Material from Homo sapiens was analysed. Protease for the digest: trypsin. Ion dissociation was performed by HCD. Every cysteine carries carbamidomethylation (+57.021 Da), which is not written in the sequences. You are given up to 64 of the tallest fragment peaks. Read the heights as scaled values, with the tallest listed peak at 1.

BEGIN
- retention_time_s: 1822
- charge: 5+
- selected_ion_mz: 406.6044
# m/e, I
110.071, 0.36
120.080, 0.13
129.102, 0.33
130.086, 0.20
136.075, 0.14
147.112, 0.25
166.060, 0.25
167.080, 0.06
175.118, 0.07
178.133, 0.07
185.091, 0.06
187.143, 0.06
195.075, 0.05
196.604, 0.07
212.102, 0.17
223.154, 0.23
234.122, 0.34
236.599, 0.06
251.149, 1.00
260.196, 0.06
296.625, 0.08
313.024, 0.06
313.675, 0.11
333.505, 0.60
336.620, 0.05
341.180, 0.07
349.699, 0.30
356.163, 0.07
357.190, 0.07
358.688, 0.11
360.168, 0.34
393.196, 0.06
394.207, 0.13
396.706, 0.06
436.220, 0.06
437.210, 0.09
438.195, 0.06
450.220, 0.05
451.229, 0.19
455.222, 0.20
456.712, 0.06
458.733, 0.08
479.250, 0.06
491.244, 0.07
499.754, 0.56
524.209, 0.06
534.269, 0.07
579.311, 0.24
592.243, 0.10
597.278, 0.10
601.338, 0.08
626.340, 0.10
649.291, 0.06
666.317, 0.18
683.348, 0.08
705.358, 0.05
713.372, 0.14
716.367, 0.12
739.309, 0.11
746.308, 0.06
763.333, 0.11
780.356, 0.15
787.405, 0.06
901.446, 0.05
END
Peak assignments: 147.112 [y1]; 260.196 [y2]; 579.311 [y5]; 716.367 [y6]; 358.688 [y6++]; 787.405 [y7]; 394.207 [y7++]; 901.446 [y8]; 451.229 [y8++]; 499.754 [y9++]; 333.505 [y9+++]; 251.149 [b2]; 705.358 [b6]; 458.733 [b8++]; 129.102 [y1-H2O]; 130.086 [y1-NH3]; 491.244 [y9-NH3++]; 393.196 [b7-NH3++]; 450.220 [b8-NH3++]; 223.154 [a2]; 212.102 [internal-NP]; 341.180 [internal-PDK]; 455.222 [internal-PDKN]; 592.243 [internal-PNAHGD]; 666.317 [internal-PDKNPN]; 110.071 [immonium H]; 120.080 [immonium F]
Proposed sequence: LHPDKNPNNPNAHGDFLK at M+1 [high]
Modifications: none; Calculated mass: 2026.9973 Da; Intensity explained: 60%; Measured neutral mass: 2027.986 Da (M+1 peak); Order not shown by the fragments: L1-H2, P3-N6, P7-N8, G14-F16